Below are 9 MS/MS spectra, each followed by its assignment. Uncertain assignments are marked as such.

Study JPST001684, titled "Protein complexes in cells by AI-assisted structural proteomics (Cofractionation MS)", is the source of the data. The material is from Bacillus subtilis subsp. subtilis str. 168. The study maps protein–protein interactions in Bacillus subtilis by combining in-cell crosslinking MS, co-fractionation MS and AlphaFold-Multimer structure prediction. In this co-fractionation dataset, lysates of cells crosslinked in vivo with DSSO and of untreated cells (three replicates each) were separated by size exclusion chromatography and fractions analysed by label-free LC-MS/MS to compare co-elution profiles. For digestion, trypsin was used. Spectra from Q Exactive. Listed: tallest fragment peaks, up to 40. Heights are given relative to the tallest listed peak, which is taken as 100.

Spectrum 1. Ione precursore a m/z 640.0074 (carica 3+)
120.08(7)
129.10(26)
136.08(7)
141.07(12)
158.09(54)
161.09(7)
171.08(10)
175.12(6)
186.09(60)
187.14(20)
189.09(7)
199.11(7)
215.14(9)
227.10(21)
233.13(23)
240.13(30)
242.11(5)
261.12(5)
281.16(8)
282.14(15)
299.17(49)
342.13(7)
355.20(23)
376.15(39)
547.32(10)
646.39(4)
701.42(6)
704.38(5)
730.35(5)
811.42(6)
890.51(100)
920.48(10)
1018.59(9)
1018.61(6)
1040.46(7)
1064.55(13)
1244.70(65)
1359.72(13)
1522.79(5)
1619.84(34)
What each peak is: 547.32 [y5]; 646.39 [y6 +V]; 890.51 [y8 +PF]; 1018.61 [y9 +K]; 1244.70 [y11 +PE]; 1359.72 [y12 +D]; 1522.79 [y13 +Y]; 1619.84 [y14 +P]; 186.09 [b2 +NA]; 299.17 [b3 +I]; 281.16 [b3-H2O]; 282.14 [b3-NH3]; 158.09 [a2]; 161.09 [int. TS-CO]; 171.08 [int. TS-H2O]; 189.09 [int. TS]; 199.11 [int. PE-CO]; 227.10 [int. PE]; 233.13 [int. PY-CO]; 261.12 [int. PY]; 342.13 [int. DPE]; 355.20 [int. PEK]; 376.15 [int. PYD]; 120.08 [F immonium]; 136.08 [Y immonium]
Suggested sequence: NAIPYDPEKPFVTSGIR[+14.0157] (confidence 35%)

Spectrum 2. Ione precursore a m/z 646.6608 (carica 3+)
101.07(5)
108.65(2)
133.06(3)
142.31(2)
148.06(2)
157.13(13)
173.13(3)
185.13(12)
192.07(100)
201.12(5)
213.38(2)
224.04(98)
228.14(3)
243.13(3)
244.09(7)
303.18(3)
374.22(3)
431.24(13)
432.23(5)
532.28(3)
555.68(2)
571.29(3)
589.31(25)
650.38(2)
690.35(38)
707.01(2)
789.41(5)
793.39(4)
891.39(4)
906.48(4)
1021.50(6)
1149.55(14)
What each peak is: 303.18 [y3 +GGR[+14.0157]]; 374.22 [y4 +A]; 431.24 [y5 +G]; 532.28 [y6 +T]; 589.31 [y7 +G]; 690.35 [y8 +T]; 789.41 [y9 +V]; 185.13 [b2 +LA]; 793.39 [b8]; 1021.50 [b10 +LD]; 1149.55 [b11 +Q]; 571.29 [y7-H2O]; 157.13 [a2]; 101.07 [Q immonium]
Suggested sequence: LAGEHGIDLDQVTGTGAGGR[+14.0157] (confidence 85%)

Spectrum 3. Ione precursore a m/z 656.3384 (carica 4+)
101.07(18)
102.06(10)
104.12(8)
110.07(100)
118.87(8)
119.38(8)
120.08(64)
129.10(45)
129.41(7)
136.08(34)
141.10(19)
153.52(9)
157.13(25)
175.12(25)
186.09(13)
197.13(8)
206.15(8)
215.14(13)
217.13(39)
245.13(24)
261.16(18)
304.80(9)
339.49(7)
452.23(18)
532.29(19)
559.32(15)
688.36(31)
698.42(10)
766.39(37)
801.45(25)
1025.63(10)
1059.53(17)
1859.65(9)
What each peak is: 175.12 [y1 +R]; 559.32 [y4 +QIE[+14.0157]]; 688.36 [y5 +E]; 801.45 [y6 +L]; 1059.53 [y8 +EE]; 532.29 [b4]; 766.39 [b6 +FS]; 452.23 [b7++ +H]; 186.09 [int. GQ]; 101.07 [Q immonium]; 102.06 [E immonium]; 110.07 [H immonium]; 120.08 [F immonium]
Suggested sequence: LRFDFSHFGQVTKEELEQIE[+14.0157]R (confidence 35%)

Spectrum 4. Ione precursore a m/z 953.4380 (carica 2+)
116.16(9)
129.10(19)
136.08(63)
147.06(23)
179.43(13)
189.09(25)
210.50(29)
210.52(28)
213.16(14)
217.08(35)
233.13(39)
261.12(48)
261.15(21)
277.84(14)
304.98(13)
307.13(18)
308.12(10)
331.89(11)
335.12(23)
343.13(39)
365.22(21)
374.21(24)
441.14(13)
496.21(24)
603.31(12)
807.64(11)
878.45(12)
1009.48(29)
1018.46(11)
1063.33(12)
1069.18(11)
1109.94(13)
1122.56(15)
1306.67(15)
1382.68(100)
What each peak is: no ion series assigned
Suggested sequence: unassigned

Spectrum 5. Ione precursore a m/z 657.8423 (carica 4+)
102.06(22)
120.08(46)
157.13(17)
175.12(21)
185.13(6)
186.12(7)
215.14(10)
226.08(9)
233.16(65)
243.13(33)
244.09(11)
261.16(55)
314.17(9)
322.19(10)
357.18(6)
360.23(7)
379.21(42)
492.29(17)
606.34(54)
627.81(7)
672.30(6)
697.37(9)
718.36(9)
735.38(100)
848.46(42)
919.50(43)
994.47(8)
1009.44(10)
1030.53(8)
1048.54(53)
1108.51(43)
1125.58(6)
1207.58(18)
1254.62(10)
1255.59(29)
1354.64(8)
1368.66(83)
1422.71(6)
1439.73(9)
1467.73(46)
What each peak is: 175.12 [y1 +R]; 322.19 [y2 +F]; 379.21 [y3 +G]; 492.29 [y4 +L]; 606.34 [y5 +N]; 735.38 [y6 +E]; 848.46 [y7 +I]; 919.50 [y8 +A]; 1048.54 [y9 +E]; 261.16 [b2 +IF]; 360.23 [b3 +V]; 697.37 [b6 +EAH]; 1125.58 [b9 +PW[+31.9898]I]; 1254.62 [b10 +E]; 627.81 [b10++]; 1368.66 [b11 +N]; 1467.73 [b12 +V]; 718.36 [y6-NH3]; 1030.53 [y9-H2O]; 233.16 [a2]; 1439.73 [a12]; 157.13 [int. AI-CO]; 185.13 [int. AI]; 215.14 [int. IE-CO]; 226.08 [int. EN-H2O]; 243.13 [int. IE]; 244.09 [int. EN]; 314.17 [int. LEA]; 357.18 [int. IEN]; 672.30 [int. PW[+31.9898]IEN]; 102.06 [E immonium]; 120.08 [F immonium]
Suggested sequence: IFVEAHPW[+31.9898]IENVLEAIENLGFR (confidence 85%)

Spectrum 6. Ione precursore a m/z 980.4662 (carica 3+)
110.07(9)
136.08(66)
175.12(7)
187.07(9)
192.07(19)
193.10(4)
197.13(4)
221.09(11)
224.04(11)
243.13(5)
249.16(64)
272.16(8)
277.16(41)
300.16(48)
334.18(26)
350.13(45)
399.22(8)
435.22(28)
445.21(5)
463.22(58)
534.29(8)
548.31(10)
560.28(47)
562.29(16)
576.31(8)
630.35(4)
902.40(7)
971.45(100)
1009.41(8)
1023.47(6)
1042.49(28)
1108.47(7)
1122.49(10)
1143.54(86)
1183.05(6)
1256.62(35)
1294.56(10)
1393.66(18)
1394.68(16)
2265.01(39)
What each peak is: 175.12 [y1 +R]; 560.28 [y6]; 971.45 [y10]; 1042.49 [y11 +A]; 1143.54 [y12 +T]; 1256.62 [y13 +I]; 2265.01 [y23]; 277.16 [b2 +IY]; 334.18 [b3 +G]; 463.22 [b4 +E]; 576.31 [b5 +I]; 445.21 [b4-H2O]; 249.16 [a2]; 435.22 [a4]; 548.31 [a5]; 187.07 [int. GE]; 193.10 [int. YG-CO]; 221.09 [int. YG]; 243.13 [int. EI]; 300.16 [int. GEI]; 350.13 [int. YGE]; 399.22 [int. GEIV]; 110.07 [H immonium]; 136.08 [Y immonium]
Suggested sequence: IYGEIVGYGSTGDAYHITAPAQDGE[+14.0157]GGAR (confidence 35%)

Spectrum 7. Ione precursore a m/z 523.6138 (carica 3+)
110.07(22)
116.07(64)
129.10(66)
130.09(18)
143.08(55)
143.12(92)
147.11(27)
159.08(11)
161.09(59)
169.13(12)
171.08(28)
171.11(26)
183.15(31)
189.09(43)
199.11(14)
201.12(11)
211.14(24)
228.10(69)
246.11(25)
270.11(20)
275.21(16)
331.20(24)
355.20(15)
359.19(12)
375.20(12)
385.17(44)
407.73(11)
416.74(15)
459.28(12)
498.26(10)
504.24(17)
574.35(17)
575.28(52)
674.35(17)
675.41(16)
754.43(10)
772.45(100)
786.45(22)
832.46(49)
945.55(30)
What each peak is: 375.20 [y3 +AD[+14.0157]R]; 504.24 [y4 +E]; 575.28 [y5 +A]; 674.35 [y6 +V]; 201.12 [b2 +LS]
Suggested sequence: LSVPGDIAAAVAEAD[+14.0157]R (confidence 35%)

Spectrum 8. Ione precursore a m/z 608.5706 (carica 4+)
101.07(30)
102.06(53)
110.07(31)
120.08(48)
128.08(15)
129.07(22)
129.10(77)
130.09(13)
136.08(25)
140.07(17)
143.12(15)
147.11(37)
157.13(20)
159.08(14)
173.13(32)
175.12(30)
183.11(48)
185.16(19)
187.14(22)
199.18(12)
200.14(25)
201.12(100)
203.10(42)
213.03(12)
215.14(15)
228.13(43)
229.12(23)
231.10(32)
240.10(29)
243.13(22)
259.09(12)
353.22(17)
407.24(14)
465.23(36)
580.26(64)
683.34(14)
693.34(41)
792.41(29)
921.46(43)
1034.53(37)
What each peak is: 175.12 [y1 +R]; 465.23 [y3 +H[+15.9949]H]; 580.26 [y4 +D]; 693.34 [y5 +I]; 792.41 [y6 +V]; 921.46 [y7 +E]; 1034.53 [y8 +L]; 240.10 [b2-NH3]; 683.34 [b6-NH3]; 101.07 [a1]; 102.06 [E immonium]; 110.07 [H immonium]
Suggested sequence: QQSIKDIEEVQVLEVIDH[+15.9949]HR (confidence 20%); or QQSIKDIEEVQVLEVIDHH[+15.9949]R (confidence 20%)
The peaks do not settle the modification site.

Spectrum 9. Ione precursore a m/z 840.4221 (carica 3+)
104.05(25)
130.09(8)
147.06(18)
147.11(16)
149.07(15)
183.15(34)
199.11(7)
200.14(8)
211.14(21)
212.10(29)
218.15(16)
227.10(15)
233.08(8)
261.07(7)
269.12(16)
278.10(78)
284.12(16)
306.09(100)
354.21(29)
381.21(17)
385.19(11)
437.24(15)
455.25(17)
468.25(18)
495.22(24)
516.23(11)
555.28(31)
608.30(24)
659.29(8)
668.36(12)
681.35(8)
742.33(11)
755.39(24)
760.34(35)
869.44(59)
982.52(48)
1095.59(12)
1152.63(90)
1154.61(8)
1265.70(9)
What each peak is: 147.11 [y1 +K]; 218.15 [y2 +A]; 381.21 [y3 +Y]; 468.25 [y4 +S]; 555.28 [y5 +S]; 668.36 [y6 +L]; 755.39 [y7 +S]; 869.44 [y8 +N]; 982.52 [y9 +I]; 1095.59 [y10 +L]; 1152.63 [y11 +G]; 1265.70 [y12 +I]; 306.09 [b2 +MC[+71.0371]]; 516.23 [b4 +PI]; 659.29 [b5 +E[+14.0157]]; 760.34 [b6 +T]; 130.09 [y1-NH3]; 200.14 [y2-H2O]; 742.33 [b6-H2O]; 278.10 [a2]; 183.15 [int. PI-CO]; 199.11 [int. TP]; 211.14 [int. PI]; 212.10 [int. PN]; 227.10 [int. PE]; 269.12 [int. GPN]; 284.12 [int. PEG]; 354.21 [int. PIE[+14.0157]]; 385.19 [int. C[+71.0371]PI]; 455.25 [int. PIE[+14.0157]T]; 495.22 [int. PEGPN]; 608.30 [int. PEGPNI]; 681.35 [int. PIE[+14.0157]TPE]; 104.05 [M immonium]
Suggested sequence: MC[+71.0371]PIE[+14.0157]TPEGPNIGLINSLSSYAK (confidence 40%)